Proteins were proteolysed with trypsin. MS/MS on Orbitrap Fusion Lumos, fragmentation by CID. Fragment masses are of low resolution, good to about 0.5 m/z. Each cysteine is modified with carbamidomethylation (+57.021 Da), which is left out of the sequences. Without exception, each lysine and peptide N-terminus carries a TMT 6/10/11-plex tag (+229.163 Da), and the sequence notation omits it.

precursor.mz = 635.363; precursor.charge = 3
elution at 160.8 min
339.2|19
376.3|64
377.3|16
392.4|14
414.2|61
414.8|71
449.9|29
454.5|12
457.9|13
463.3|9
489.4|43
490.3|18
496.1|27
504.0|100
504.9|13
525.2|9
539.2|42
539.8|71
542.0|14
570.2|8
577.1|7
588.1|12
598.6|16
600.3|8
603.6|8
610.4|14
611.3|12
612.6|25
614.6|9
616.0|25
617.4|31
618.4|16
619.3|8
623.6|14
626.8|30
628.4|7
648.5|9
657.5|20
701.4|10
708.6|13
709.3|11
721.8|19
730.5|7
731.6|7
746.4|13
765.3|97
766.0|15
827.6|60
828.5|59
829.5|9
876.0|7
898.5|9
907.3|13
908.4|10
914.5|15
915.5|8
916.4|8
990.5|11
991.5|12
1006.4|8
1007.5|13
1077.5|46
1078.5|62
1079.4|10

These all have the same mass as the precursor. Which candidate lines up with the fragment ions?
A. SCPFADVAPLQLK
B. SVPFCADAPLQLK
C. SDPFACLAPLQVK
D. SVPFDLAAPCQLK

The answer is A.

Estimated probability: 0.99
Marked peaks: {"b7++": 504.0, "b12++": 765.3, "y1+": 376.3, "y5++": 414.2, "y5+": 827.6, "b8+": 1077.5, "y2+": 489.4, "b8++": 539.2, "y3+": 617.4, "y6++": 449.9, "y2+ isotope": 490.3, "y1+ isotope": 377.3, "y3+ isotope": 618.4, "b11++": 708.6, "b6++": 454.5, "b9++": 588.1, "y6+": 898.5, "b7+": 1006.4, "y4+": 730.5}